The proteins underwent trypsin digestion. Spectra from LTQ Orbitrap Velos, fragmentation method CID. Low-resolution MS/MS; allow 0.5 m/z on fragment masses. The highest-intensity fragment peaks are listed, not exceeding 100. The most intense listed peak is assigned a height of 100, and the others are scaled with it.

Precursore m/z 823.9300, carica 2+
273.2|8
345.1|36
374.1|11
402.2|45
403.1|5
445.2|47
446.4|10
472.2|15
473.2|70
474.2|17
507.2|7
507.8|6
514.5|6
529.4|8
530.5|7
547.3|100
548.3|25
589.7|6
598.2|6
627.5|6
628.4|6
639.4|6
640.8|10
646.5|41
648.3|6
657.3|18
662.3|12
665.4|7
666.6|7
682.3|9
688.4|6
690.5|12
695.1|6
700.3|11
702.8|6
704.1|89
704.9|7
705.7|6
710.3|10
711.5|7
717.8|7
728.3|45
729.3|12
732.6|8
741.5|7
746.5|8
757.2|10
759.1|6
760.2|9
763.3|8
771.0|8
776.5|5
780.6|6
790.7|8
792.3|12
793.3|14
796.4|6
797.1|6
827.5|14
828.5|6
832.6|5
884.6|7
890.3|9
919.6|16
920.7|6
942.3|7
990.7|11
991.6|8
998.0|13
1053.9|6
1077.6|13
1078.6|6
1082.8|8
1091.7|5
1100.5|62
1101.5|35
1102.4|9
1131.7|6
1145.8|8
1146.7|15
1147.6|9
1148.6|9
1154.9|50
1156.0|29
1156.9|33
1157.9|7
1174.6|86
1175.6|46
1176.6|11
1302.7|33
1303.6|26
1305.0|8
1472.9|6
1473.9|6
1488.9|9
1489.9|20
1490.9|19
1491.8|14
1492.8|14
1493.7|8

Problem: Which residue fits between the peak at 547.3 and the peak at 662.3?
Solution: The two peaks differ by 115.0; this matches aspartate (D), residue mass 115.0.

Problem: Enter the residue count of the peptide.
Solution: Residues: 15.

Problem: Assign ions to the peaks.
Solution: 547.3 [y5]; 662.3 [y6]; 763.3 [y7]; 919.6 [y9]; 1077.6 [y11]; 1174.6 [y12]; 1302.7 [y14]; 345.1 [b1]; 402.2 [b2]; 473.2 [b3]; 657.3 [b5]; 728.3 [b6]; 827.5 [b7]; 1100.5 [b10]; 639.4 [b5-H2O]; 710.3 [b6-H2O]; 374.1 [a2]; 445.2 [a3]; 700.3 [a6]; 403.1 [b2 M+1]; 474.2 [b3 M+1]; 548.3 [y5 M+1]; 729.3 [b6 M+1]; 828.5 [b7 M+1]; 920.7 [y9 M+1]; 1078.6 [y11 M+1]; 1101.5 [b10 M+1]; 1175.6 [y12 M+1]; 1303.6 [y14 M+1]

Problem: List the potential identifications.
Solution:
#1 [TMT6plex]-DGAPSAVGTDLTASR (99%)

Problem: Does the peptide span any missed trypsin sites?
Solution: No missed sites.